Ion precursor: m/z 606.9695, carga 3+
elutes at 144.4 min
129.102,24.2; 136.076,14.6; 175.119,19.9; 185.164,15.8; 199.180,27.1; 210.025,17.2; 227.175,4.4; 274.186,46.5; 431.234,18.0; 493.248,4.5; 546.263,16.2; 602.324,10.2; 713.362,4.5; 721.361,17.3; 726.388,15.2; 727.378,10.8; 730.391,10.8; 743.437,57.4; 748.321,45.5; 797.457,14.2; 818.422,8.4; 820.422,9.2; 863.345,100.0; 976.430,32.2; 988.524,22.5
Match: LVQNFQILDSDDQQR (0.99)
PTMs: none
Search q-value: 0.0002
Protein: DNA helicase II (uvrD, Q88C31)
Location: 110-124
Peak annotations: y1 175.119 | y3 431.234 | y4 546.263 | y6 748.321 | y7 863.345 | y8 976.430 | b5 602.324 | b6 730.391 | b6-NH3 713.362 | a2 185.164 | IL-CO internal 199.180 | IL internal 227.175

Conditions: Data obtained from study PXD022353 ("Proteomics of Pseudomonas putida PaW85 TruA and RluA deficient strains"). The sample was sourced from Pseudomonas putida KT2440. Conditions of this sample: strain: PaW85 (KT2440 isogenic); material: whole cells; genotype: wild type; medium: M9 glucose + casamino acids; time: mid-log phase. Proteins were digested with trypsin. The instrument was LTQ Orbitrap XL.